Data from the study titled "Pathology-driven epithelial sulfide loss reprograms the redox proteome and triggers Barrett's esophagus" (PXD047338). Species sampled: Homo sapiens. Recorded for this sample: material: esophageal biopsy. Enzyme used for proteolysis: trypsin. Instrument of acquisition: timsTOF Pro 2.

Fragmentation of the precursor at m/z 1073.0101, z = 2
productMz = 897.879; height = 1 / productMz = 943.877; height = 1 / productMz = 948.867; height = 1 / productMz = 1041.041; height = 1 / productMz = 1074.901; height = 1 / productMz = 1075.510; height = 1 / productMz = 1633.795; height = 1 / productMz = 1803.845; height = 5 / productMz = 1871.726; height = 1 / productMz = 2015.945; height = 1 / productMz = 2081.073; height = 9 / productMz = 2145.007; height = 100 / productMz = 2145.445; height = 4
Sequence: [Acetyl]-ALDGPEQM[Oxidation]ELEEGKAGSGLR
Probability correct: 60%
Other contenders: none of these (confidence 40%)
What each peak is:
* 1803.845 = y17
* 2145.007 = prec